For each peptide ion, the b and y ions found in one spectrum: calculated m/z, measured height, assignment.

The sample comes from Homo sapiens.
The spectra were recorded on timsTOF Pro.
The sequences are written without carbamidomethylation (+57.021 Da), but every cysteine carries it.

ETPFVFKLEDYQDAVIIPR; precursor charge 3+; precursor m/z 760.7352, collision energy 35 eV
m/z = 385.256 h = 40 ann = y3
m/z = 498.340 h = 65 ann = y4
m/z = 597.408 h = 80 ann = y5
m/z = 668.445 h = 88 ann = y6
m/z = 685.337 h = 46 ann = b11++
m/z = 721.356 h = 69 ann = b6
m/z = 780.425 h = 63 ann = y13++
m/z = 783.472 h = 91 ann = y7
m/z = 853.959 h = 100 ann = y14++
m/z = 891.933 h = 63 ann = b15++
m/z = 903.493 h = 48 ann = y15++
m/z = 911.531 h = 46 ann = y8
m/z = 977.028 h = 59 ann = y16++
m/z = 1025.554 h = 67 ann = y17++
m/z = 1189.621 h = 57 ann = y10
m/z = 1206.604 h = 62 ann = b10

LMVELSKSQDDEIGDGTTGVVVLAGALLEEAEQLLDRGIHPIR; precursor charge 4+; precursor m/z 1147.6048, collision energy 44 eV
m/z = 385.256 h = 32 ann = y3
m/z = 586.327 h = 12 ann = b5
m/z = 673.359 h = 52 ann = b6
m/z = 688.324 h = 61 ann = b12++
m/z = 692.420 h = 7 ann = y6
m/z = 744.866 h = 62 ann = b13++
m/z = 830.890 h = 100 ann = b15++
m/z = 848.521 h = 38 ann = y7
m/z = 859.401 h = 38 ann = b16++
m/z = 888.474 h = 35 ann = y15++
m/z = 888.486 h = 37 ann = b8
m/z = 909.925 h = 40 ann = b17++
m/z = 960.449 h = 47 ann = b18++
m/z = 1001.558 h = 49 ann = y17++
m/z = 1016.544 h = 33 ann = b9
m/z = 1037.076 h = 38 ann = y18++
m/z = 1038.494 h = 68 ann = b20++
m/z = 1065.587 h = 17 ann = y19++
m/z = 1088.028 h = 40 ann = b21++
m/z = 1101.105 h = 41 ann = y20++
m/z = 1137.562 h = 18 ann = b22++
m/z = 1157.647 h = 27 ann = y21++
m/z = 1194.104 h = 33 ann = b23++
m/z = 1207.182 h = 42 ann = y22++
m/z = 1256.716 h = 63 ann = y23++
m/z = 1334.761 h = 47 ann = y25++
m/z = 1385.285 h = 15 ann = y26++

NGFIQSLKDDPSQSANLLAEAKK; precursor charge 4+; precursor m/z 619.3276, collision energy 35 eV
m/z = 319.140 h = 64 ann = b3
m/z = 346.245 h = 41 ann = y3
m/z = 443.771 h = 90 ann = y8++
m/z = 475.287 h = 17 ann = y4
m/z = 546.325 h = 100 ann = y5
m/z = 559.777 h = 75 ann = b10++
m/z = 659.409 h = 51 ann = y6
m/z = 772.493 h = 15 ann = y7
m/z = 886.536 h = 40 ann = y8
m/z = 888.494 h = 41 ann = b8
m/z = 957.573 h = 35 ann = y9
m/z = 958.010 h = 44 ann = y18++
m/z = 1044.605 h = 24 ann = y10

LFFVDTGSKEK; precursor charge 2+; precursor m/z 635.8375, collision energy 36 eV
m/z = 404.250 h = 66 ann = y3
m/z = 408.228 h = 12 ann = b3
m/z = 491.282 h = 38 ann = y4
m/z = 649.352 h = 47 ann = y6
m/z = 764.378 h = 73 ann = y7
m/z = 863.447 h = 100 ann = y8
m/z = 1010.515 h = 42 ann = y9
m/z = 1157.584 h = 73 ann = y10

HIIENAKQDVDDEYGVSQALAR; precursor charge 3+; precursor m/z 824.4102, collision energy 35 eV
m/z = 430.277 h = 25 ann = y4
m/z = 525.272 h = 100 ann = b9++
m/z = 558.336 h = 41 ann = y5
m/z = 645.368 h = 24 ann = y6
m/z = 689.833 h = 34 ann = b12++
m/z = 744.436 h = 44 ann = y7
m/z = 754.355 h = 30 ann = b13++
m/z = 801.458 h = 36 ann = y8
m/z = 806.452 h = 50 ann = b7
m/z = 835.886 h = 50 ann = b14++
m/z = 864.397 h = 28 ann = b15++
m/z = 964.521 h = 30 ann = y9
m/z = 1056.995 h = 35 ann = b19++
m/z = 1093.564 h = 31 ann = y10
m/z = 1111.040 h = 61 ann = y20++

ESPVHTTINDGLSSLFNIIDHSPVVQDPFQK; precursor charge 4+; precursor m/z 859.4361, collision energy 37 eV
m/z = 381.693 h = 34 ann = y6++
m/z = 422.240 h = 31 ann = y3
m/z = 431.227 h = 27 ann = y7++
m/z = 519.293 h = 27 ann = y4
m/z = 547.759 h = 33 ann = b10++
m/z = 576.270 h = 64 ann = b11++
m/z = 632.812 h = 37 ann = b12++
m/z = 634.320 h = 36 ann = y5
m/z = 676.328 h = 71 ann = b13++
m/z = 755.388 h = 36 ann = y13++
m/z = 762.378 h = 30 ann = y6
m/z = 811.930 h = 24 ann = y14++
m/z = 849.920 h = 37 ann = b16++
m/z = 861.446 h = 30 ann = y7
m/z = 865.441 h = 30 ann = b8
m/z = 868.952 h = 29 ann = y15++
m/z = 906.942 h = 37 ann = b17++
m/z = 942.486 h = 100 ann = y16++
m/z = 960.515 h = 52 ann = y8
m/z = 979.484 h = 18 ann = b9
m/z = 999.028 h = 28 ann = y17++
m/z = 1042.544 h = 86 ann = y18++
m/z = 1057.568 h = 33 ann = y9
m/z = 1077.539 h = 30 ann = b20++
m/z = 1086.060 h = 66 ann = y19++
m/z = 1094.511 h = 24 ann = b10
m/z = 1142.602 h = 14 ann = y20++
m/z = 1146.069 h = 27 ann = b21++
m/z = 1151.533 h = 25 ann = b11
m/z = 1171.113 h = 7 ann = y21++
m/z = 1287.645 h = 22 ann = b24++